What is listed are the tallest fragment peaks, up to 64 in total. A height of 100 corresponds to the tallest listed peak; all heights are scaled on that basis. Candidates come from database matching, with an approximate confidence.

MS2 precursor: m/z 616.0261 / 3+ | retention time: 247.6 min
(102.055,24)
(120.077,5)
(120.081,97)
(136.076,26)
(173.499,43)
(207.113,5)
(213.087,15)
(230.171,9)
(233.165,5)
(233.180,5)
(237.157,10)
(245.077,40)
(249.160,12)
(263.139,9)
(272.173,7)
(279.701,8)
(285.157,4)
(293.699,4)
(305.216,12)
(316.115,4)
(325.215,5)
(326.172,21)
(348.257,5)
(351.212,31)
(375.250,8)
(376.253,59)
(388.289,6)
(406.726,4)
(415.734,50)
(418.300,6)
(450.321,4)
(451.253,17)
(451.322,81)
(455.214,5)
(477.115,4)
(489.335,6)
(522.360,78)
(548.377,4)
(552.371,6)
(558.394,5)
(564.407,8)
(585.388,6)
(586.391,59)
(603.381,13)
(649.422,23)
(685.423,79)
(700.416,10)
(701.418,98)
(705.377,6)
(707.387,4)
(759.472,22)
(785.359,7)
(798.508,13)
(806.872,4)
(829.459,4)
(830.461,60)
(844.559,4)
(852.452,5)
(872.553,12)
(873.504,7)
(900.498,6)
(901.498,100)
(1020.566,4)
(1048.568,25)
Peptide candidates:
1) (tmtpro)-APIDEAFLYAK(tmtpro) | almost certain
Modifications: a TMTpro tag on the N-terminus and a TMTpro tag on K11
Formula: C75[13C]14H138N14[15N]4O23
Theoretical neutral mass: 1845.0533 Da
Error: +1.7 ppm
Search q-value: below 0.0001
Protein: Xaa-Pro aminopeptidase 3 (Xpnpep3, B7ZMP1)
Peaks accounted for:
451.32: y1
522.36: y2
685.42: y3
798.51: y4
376.25: b1
586.39: b3
701.42: b4
830.46: b5
901.50: b6
1048.57: b7
348.26: a1
558.39: a3
873.50: a6
1020.57: a7
245.08: int. DE
316.12: int. DEA
326.17: int. PID
455.21: int. PIDE
102.06: imm E
120.08: imm F
136.08: imm Y
305.22: intact tag

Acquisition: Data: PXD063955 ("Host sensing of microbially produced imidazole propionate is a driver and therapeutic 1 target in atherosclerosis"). Sample from Mus musculus. Digest: trypsin. The mass spectrometer used was Orbitrap Fusion, with HCD as the fragmentation method.